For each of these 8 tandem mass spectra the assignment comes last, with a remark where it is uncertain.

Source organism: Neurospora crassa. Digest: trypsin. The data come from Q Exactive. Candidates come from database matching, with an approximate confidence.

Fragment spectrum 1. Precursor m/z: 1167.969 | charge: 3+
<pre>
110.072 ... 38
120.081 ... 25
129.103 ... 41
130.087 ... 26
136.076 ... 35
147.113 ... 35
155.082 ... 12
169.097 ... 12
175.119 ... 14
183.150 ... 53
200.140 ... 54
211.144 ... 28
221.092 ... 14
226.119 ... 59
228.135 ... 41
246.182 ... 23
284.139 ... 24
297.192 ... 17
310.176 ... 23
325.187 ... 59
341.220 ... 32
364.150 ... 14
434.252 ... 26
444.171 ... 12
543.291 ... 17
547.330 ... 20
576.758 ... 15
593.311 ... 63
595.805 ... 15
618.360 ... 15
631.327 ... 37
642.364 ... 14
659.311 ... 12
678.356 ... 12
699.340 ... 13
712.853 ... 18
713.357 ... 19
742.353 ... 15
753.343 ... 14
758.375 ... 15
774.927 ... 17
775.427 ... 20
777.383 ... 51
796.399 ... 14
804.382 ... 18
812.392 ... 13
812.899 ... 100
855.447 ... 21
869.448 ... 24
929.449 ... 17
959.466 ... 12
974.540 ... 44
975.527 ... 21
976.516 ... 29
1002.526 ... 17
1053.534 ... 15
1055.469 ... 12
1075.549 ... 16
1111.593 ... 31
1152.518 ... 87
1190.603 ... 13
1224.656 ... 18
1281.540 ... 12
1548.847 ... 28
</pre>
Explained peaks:
147.113  y_1 +K
246.182  y_2 +V
547.330  y_5 +IGM
618.360  y_6 +A
974.540  y_10
1111.593  y_11 +H
1224.656  y_12 +L
1548.847  y_15 +PQV
774.927  y_15 2+
228.135  b_2 +NL
341.220  b_3 +L
796.399  b_7
1053.534  b_10 +SIG
1190.603  b_11 +H
595.805  b_11 2+
631.327  b_12 2+ +A
712.853  b_13 2+ +Y
777.383  b_14 2+ +E
812.899  b_15 2+ +A
869.448  b_16 2+ +I
976.516  b_18 2+ +LT
129.103  y_1-H2O
130.087  y_1-NH3
804.382  b_15-NH3 2+
200.140  a_2
226.119  PQ internal
325.187  PQV internal
364.150  AYE internal
110.072  immonium H
120.081  immonium F
136.076  immonium Y
713.357  b_13 2+ iso1
775.427  y_15 2+ iso1
Putative peptide: NLLNFGHSIGHAYEAILTPQVLHGEAVAIGMVK selected as M+2 0.85
From protein: Pentafunctional AROM polypeptide (aro-1, Q8X071) | Protein's organism: Neurospora crassa | Observed mass: 3500.885 Da (M+2 peak) | Stretches of unproven order: N1-L2, N4-H7, S8-G10, L17-T18, P19-V21, G24-V27, I29-M31

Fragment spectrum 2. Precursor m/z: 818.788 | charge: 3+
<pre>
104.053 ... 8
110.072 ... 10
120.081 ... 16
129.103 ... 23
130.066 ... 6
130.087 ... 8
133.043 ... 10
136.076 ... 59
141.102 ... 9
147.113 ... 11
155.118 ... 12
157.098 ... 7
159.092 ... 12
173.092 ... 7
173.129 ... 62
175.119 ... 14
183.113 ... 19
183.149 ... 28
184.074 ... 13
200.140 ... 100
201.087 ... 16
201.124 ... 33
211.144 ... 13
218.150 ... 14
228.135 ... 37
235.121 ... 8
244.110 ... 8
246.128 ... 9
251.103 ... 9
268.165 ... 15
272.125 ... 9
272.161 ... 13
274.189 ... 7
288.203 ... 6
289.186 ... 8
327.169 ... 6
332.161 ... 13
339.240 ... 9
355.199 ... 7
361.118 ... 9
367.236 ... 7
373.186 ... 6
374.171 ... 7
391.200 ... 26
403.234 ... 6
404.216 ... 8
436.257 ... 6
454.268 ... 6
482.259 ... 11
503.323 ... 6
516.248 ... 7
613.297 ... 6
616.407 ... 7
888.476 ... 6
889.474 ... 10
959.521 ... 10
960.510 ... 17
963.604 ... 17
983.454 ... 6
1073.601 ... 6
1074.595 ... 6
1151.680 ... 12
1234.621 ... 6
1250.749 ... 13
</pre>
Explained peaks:
147.113  y_1 +K
218.150  y_2 +A
503.323  y_5 +ATI
616.407  y_6 +L
963.604  y_9 +PHL
1151.680  y_11 +ST
1250.749  y_12 +V
228.135  b_2 +NL
391.200  b_3 +Y
129.103  y_1-H2O
130.087  y_1-NH3
201.124  y_2-NH3
373.186  b_3-H2O
374.171  b_3-NH3
200.140  a_2
157.098  GV internal
173.092  AT internal
183.149  PI-CO internal
211.144  PI internal
235.121  PH internal
251.103  YS internal
268.165  PIG internal
272.125  GVD internal
355.199  SPIG internal
367.236  PIGV internal
482.259  PIGVD internal
104.053  immonium M
110.072  immonium H
136.076  immonium Y
Putative peptide: NLYSPIGVDMIVSTPHLLATIAK selected as M+1 0.90
From protein: ATP-dependent RNA helicase mrh4, mitochondrial (drh-15, Q7SBR1) | Protein's organism: Neurospora crassa | Observed mass: 2453.342 Da (M+1 peak) | Stretches of unproven order: N1-L2, S4-I11, S13-T14, P15-L17, A19-I21

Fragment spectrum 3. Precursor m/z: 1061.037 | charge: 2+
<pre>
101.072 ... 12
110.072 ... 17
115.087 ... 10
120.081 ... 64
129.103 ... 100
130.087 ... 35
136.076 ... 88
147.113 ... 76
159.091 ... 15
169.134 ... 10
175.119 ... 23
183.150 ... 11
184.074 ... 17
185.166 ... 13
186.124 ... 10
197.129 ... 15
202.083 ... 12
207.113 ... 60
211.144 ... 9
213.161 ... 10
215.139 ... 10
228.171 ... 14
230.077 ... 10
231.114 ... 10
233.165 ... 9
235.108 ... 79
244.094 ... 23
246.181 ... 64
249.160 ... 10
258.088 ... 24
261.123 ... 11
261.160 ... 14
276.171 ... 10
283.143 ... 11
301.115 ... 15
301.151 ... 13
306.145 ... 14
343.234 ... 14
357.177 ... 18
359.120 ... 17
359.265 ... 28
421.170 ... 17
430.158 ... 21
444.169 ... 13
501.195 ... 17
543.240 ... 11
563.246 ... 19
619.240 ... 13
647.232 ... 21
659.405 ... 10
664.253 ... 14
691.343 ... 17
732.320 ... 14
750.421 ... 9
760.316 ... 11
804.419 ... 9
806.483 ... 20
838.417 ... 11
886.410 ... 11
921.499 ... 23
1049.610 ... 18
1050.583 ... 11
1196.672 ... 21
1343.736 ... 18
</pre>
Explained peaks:
147.113  y_1 +K
246.181  y_2 +V
359.265  y_3 +I
659.405  y_6 +SNV
806.483  y_7 +F
921.499  y_8 +D
1049.610  y_9 +K
1196.672  y_10 +F
1343.736  y_11 +F
235.108  b_2 +YA
306.145  b_3 +A
421.170  b_4 +D
664.253  b_6 +NE
129.103  y_1-H2O
130.087  y_1-NH3
228.171  y_2-H2O
647.232  b_6-NH3
760.316  b_7-NH3
207.113  a_2
185.166  VI-CO internal
202.083  SN internal
213.161  VI internal
230.077  DN internal
233.165  LF-CO internal
244.094  NE internal
261.160  LF internal
276.171  FK internal
301.115  ADN internal
301.151  SNV internal
357.177  NEL internal
359.120  DNE internal
430.158  ADNE internal
120.081  immonium F
136.076  immonium Y
Putative peptide: YAADNELFFKDFSNVIVK selected as M+1 0.98
From protein: Cytochrome c peroxidase, mitochondrial (ccp-1, Q7SDV9) | Protein's organism: Neurospora crassa | Observed mass: 2120.059 Da (M+1 peak) | Stretches of unproven order: Y1-A2, N5-E6, S13-V15

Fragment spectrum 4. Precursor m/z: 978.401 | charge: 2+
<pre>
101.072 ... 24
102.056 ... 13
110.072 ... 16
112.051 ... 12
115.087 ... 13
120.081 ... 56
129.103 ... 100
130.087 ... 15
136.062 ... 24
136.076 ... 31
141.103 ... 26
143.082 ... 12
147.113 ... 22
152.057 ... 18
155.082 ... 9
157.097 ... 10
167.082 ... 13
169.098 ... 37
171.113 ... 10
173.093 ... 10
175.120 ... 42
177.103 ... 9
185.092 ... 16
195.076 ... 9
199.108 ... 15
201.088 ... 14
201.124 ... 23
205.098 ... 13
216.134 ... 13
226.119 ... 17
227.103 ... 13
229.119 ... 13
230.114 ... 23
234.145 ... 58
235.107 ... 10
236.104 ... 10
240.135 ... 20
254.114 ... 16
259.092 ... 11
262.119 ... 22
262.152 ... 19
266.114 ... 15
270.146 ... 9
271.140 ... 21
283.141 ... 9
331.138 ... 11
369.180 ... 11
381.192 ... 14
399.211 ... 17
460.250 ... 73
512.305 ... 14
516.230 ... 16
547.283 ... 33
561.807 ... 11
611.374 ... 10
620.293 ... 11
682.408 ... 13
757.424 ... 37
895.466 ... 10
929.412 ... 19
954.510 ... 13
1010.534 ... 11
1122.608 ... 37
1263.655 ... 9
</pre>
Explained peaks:
175.120  y_1 +R
262.152  y_2 +S
460.250  y_4 +PT
547.283  y_5 +S
757.424  y_7 +PL
205.098  b_2 +FG
262.119  b_3 +G
1010.534  y_10-H3PO4
177.103  a_2
369.180  PSSP internal
120.081  immonium F
Putative peptide: FGGFS[Phospho]PSSPSS[Phospho]PLSPTSR selected as M+1 0.25 or FGGFS[Phospho]PSS[Phospho]PSSPLSPTSR selected as M+1 0.25 or FGGFSPSS[Phospho]PSS[Phospho]PLSPTSR selected as M+1 0.10 or FGGFS[Phospho]PSSPS[Phospho]SPLSPTSR selected as M+1 0.05
Observed mass: 1954.787 Da (M+1 peak)

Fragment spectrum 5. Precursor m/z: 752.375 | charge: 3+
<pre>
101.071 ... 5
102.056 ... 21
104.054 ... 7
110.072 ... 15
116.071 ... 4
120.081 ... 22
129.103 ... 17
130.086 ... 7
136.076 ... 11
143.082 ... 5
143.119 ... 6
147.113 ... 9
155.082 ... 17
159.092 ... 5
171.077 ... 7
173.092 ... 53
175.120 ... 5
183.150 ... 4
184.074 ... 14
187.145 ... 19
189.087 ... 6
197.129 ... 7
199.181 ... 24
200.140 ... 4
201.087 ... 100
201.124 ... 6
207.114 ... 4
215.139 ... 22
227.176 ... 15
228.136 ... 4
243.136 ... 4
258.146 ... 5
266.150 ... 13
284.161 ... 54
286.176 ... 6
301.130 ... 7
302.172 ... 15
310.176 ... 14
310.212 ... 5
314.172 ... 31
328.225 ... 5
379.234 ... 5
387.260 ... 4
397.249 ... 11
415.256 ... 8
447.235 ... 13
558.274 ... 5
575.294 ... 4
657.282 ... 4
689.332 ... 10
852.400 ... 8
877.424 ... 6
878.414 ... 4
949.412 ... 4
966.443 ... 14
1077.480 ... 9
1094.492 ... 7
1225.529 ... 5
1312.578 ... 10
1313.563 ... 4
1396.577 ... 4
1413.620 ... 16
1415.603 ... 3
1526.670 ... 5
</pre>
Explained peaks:
147.113  y_1 +K
310.176  y_2 +Y
447.235  y_3 +H
575.294  y_4 +Q
689.332  y_5 +N
852.400  y_6 +Y
966.443  y_7 +N
1094.492  y_8 +Q
1312.578  y_10 +SM
1413.620  y_11 +T
201.087  b_2 +AE
314.172  b_3 +I
129.103  y_1-H2O
130.086  y_1-NH3
949.412  y_7-NH3
1077.480  y_8-NH3
173.092  a_2
286.176  a_3
171.077  ST-H2O internal
187.145  TL-CO internal
189.087  ST internal
197.129  TL-H2O internal
199.181  IL-CO internal
201.124  LS internal
215.139  TL internal
227.176  IL internal
243.136  EI internal
284.161  LST-H2O internal
301.130  HY internal
302.172  LST internal
310.212  TLI-H2O internal
328.225  TLI internal
415.256  ILST internal
101.071  immonium Q
102.056  immonium E
104.054  immonium M
110.072  immonium H
136.076  immonium Y
Putative peptide: AEILSTLITSMQNYNQHYK selected as M+1 0.99
From protein: eIF-2-alpha kinase activator GCN1 (NCU05803, Q7S5P0) | Protein's organism: Neurospora crassa | Observed mass: 2254.103 Da (M+1 peak) | Stretches of unproven order: A1-E2, L4-I8, S10-M11

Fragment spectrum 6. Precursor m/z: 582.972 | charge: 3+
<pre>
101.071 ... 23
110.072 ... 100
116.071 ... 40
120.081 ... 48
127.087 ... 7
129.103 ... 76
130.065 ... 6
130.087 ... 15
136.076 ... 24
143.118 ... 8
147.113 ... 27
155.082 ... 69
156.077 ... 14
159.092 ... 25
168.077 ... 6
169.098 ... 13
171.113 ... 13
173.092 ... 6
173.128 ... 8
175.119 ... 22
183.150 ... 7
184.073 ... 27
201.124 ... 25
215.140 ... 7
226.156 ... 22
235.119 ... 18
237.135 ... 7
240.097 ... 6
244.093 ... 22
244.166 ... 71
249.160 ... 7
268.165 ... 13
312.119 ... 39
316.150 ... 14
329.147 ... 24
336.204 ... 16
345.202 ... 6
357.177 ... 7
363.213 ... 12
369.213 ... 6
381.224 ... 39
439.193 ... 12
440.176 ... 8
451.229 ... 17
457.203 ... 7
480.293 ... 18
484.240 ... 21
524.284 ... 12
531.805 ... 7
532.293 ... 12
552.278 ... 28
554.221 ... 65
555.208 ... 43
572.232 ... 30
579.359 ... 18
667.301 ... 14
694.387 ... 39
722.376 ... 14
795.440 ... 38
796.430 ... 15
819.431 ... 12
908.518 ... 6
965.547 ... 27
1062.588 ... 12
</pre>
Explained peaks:
147.113  y_1 +K
244.166  y_2 +P
381.224  y_3 +H
480.293  y_4 +V
579.359  y_5 +V
694.387  y_6 +D
795.440  y_7 +T
908.518  y_8 +L
965.547  y_9 +G
1062.588  y_10 +P
531.805  y_10 2+
329.147  b_3 +QGE[Methyl]
457.203  b_4 +Q
572.232  b_5 +D
129.103  y_1-H2O
130.087  y_1-NH3
226.156  y_2-H2O
363.213  y_3-H2O
168.077  b_2-H2O
312.119  b_3-NH3
439.193  b_4-H2O
440.176  b_4-NH3
554.221  b_5-H2O
555.208  b_5-NH3
667.301  b_6-H2O
101.071  a_1
127.087  PG-CO internal
143.118  GL-CO internal
155.082  PG internal
171.113  GL internal
215.140  LT internal
235.119  HP internal
237.135  VH internal
244.093  QD internal
268.165  IPG internal
316.150  TDV internal
336.204  VVH internal
357.177  QDI internal
369.213  PGLT internal
451.229  DVVH internal
484.240  PGLTD internal
110.072  immonium H
Putative peptide: QGE[Methyl]QDIPGLTDVVHPK 0.90
From protein: 40S ribosomal protein S6 (NCU08502, V5INQ2) | Protein's organism: Neurospora crassa | Observed mass: 1745.894 Da | Stretches of unproven order: Q1-E3

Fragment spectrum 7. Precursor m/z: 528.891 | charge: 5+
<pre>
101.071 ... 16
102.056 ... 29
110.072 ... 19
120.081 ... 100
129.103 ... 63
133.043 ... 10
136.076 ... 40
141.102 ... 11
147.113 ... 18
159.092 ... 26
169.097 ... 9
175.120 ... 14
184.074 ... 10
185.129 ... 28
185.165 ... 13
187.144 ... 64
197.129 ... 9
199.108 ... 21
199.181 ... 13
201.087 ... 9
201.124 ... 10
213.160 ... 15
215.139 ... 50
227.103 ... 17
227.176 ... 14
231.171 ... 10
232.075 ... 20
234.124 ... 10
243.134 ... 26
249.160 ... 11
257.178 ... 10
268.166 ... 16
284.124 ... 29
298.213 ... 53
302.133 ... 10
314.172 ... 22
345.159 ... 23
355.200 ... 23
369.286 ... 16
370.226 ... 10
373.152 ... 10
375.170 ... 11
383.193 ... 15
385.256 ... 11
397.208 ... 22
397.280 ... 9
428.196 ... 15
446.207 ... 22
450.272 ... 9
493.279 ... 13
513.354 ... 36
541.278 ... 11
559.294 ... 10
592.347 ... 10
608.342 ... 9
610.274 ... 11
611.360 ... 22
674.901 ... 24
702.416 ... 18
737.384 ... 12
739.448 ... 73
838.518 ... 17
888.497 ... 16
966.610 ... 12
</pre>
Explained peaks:
147.113  y_1 +K
513.354  y_4 +PLR
257.178  y_4 2+
739.448  y_6 +PE
370.226  y_6 2+
838.518  y_7 +V
966.610  y_8 +K
674.901  y_12 2+
450.272  y_12 3+
215.139  b_2 +TI
375.170  b_3 +C[Carbamidomethyl]
446.207  b_4 +A
559.294  b_5 +I
129.103  y_1-H2O
197.129  b_2-H2O
428.196  b_4-H2O
541.278  b_5-H2O
187.144  a_2
284.124  PEG internal
298.213  AIL internal
345.159  IC[Carbamidomethyl]A internal
383.193  PEGV internal
101.071  immonium Q
102.056  immonium E
120.081  immonium F
133.043  immonium C(cam)
Putative peptide: TIC[Carbamidomethyl]AILENFQTPEGVKVPEPLRK selected as M+1 0.85
From protein: Serine--tRNA ligase, cytoplasmic (NCU01443, Q7RWF9) | Protein's organism: Neurospora crassa | Observed mass: 2639.419 Da (M+1 peak) | Stretches of unproven order: T1-I2, L6-T11, P12-V15, P18-E19, P20-R22

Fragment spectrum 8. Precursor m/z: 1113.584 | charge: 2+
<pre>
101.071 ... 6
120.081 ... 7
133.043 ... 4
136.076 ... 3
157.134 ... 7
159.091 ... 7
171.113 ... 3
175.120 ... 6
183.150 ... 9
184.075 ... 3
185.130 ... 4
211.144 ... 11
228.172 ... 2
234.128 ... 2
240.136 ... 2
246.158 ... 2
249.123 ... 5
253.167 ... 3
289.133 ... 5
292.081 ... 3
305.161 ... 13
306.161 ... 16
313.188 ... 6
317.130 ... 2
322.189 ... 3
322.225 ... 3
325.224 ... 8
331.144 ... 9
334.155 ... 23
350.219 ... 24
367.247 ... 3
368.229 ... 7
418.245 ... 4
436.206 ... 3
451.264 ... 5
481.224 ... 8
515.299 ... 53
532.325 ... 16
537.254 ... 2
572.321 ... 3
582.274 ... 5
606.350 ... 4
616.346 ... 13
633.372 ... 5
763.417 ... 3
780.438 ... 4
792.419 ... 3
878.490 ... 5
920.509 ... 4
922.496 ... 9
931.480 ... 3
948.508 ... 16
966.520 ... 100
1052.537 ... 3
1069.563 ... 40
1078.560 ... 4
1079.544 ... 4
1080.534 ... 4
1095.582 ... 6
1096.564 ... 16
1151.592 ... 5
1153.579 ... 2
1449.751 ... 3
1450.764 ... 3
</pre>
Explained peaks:
175.120  y_1 +R
246.158  y_2 +A
878.490  y_7
1080.534  y_9 +SD
1151.592  y_10 +A
1449.751  y_13 +NAI
185.130  b_2 +AI
313.188  b_3 +Q
157.134  a_2
101.071  immonium Q
120.081  immonium F
136.076  immonium Y
159.091  immonium W
1450.764  y_13 iso1
Putative peptide: AIQFTDVNAIASDGWYLLAR selected as M+2 0.55
Observed mass: 2225.153 Da (M+2 peak)